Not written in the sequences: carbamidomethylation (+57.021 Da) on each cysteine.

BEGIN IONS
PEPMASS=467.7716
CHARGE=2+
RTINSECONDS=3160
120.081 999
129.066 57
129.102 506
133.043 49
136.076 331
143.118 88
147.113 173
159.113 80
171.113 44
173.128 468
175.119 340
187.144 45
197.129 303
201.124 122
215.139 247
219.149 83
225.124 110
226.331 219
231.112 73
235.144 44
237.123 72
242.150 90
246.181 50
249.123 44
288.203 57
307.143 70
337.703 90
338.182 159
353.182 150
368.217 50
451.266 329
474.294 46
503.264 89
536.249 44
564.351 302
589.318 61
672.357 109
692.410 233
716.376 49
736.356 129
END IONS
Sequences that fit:
* ELQILYR 99%
PTMs: none
Calculated mass: 933.5284 Da
Explained intensity: 33%
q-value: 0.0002
Precursor neutral mass: 933.529 Da
Peak identities:
y1+ 175.12
y2+ 338.18
y3+ 451.27
y4+ 564.35
y5+ 692.41
b2-H2O+ 225.12
b3-H2O+ 353.18
a2+ 215.14
imm(Y) 136.08

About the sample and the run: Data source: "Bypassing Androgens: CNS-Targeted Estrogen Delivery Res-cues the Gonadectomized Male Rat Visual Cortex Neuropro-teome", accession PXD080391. The sample is from Rattus norvegicus. Conditions of this sample: strain: Brown Norway; material: visual cortex; treatment: orchiectomy. Peptides were generated by digestion with trypsin. The experiment used Orbitrap Exploris 480 as its mass spectrometer.